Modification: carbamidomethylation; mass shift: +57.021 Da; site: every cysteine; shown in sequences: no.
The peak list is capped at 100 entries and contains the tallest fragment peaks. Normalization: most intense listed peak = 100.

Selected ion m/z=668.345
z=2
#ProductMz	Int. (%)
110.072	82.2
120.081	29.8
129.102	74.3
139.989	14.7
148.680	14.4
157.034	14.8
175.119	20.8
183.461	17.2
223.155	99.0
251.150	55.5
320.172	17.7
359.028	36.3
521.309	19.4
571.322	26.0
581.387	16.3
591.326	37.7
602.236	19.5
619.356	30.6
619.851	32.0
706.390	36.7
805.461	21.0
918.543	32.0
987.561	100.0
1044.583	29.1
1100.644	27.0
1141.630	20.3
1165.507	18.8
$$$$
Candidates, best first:
  HIS[Phospho]LTLPATFR (secure, 99%)
PTMs: phosphorylation on S3
Formula: C58H95N16O18P
Protein match: Multivesicular body subunit 12B (MVB12B, Q9H7P6)
Location: 222-232
Measured neutral mass: 1334.675 Da
Residues the ladder does not order: H1-I2, T5-L6, P7-F10
Fragment assignments: 175.119 y1+; 591.326 y5+; 805.461 y7+; 918.543 y8+; 251.150 b2+; 987.561 y9-H3PO4+; 1100.644 y10-H3PO4+; 320.172 b3-H3PO4+; 223.155 a2+; 619.356 precursor-H3PO4++; 110.072 imm(H); 120.081 imm(F); 619.851 precursor-H3PO4++ 13C

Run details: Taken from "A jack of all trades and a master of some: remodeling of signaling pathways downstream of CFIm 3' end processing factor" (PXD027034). Origin (species): Homo sapiens. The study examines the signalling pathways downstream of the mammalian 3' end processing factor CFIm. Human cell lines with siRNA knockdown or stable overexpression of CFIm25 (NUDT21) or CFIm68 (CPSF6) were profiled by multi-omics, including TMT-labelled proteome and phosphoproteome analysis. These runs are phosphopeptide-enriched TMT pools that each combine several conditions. Sample details: material: cultured cells (cell line). Spectrometer: Q Exactive HF.